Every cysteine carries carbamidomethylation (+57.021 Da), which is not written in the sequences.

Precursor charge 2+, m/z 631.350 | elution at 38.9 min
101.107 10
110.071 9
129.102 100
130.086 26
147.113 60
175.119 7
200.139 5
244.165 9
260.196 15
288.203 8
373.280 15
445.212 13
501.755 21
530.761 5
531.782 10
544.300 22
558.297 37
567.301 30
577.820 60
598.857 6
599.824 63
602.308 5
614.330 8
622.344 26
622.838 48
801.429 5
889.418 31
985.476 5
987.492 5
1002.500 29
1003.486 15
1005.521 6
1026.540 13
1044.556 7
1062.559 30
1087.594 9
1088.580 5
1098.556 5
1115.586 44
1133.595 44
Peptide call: KAGMTREDLLK [very strong, 99%]
Formula: C53H96N16O17S; Calculated monoisotopic mass: 1260.6860 Da; Explained intensity: 71%; Cleavages seen: 5 of 10; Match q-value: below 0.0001; Neutral mass: 1260.685 Da
Ion assignments: 101.107 = a1 | 129.102 = y1-H2O | 130.086 = y1-NH3 | 147.113 = y1 | 200.139 = b2 | 260.196 = y2 | 373.280 = y3 | 445.212 = b8^2 | 501.755 = b9^2 | 531.782 = y9^2 | 558.297 = b10^2 | 567.301 = y10^2 | 622.344 = precursor-H2O^2 | 622.838 = precursor-NH3^2 | 889.418 = b8 | 985.476 = b9-NH3 | 1002.500 = b9 | 1044.556 = y9-H2O | 1062.559 = y9 | 1087.594 = a10 | 1098.556 = b10-NH3 | 1115.586 = b10 | 1133.595 = y10

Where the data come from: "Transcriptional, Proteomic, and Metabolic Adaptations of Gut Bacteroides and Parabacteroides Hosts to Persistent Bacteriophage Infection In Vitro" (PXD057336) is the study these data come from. The sample was digested using trypsin. The measurements used Orbitrap Exploris 480 as the mass spectrometer and HCD for fragmentation.